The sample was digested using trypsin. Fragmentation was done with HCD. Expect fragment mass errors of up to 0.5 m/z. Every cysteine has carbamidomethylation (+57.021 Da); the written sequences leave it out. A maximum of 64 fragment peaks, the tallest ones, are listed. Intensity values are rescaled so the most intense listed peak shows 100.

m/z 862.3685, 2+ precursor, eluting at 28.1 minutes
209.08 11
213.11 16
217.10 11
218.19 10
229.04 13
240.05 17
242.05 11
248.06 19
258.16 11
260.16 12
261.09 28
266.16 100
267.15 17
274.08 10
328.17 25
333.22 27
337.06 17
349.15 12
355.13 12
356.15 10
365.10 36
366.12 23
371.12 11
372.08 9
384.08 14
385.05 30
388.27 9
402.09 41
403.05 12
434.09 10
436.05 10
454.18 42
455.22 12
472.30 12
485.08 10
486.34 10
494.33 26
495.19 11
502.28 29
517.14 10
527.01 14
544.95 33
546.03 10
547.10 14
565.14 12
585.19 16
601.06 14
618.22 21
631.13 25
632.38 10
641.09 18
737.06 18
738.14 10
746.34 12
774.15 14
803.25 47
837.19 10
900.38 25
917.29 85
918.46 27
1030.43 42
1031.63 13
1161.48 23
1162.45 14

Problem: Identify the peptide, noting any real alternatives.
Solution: ETDGCMINGDENQLK - 0.99

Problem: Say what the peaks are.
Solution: 917.29 y(8); 803.25 y(7); 1030.43 y(9); 402.09 y(7)++; 544.95 b(5)-H2O; 385.05 b(4)-H2O; 502.28 y(4); 918.46 y(8) iso1; 631.13 y(5); 1161.48 y(10); 1162.45 y(10) iso1; 746.34 y(6); 403.05 b(4); 260.16 y(2); 242.05 y(2)-H2O; 371.12 y(3)-NH3; 546.03 b(5)-H2O iso1; 388.27 y(3)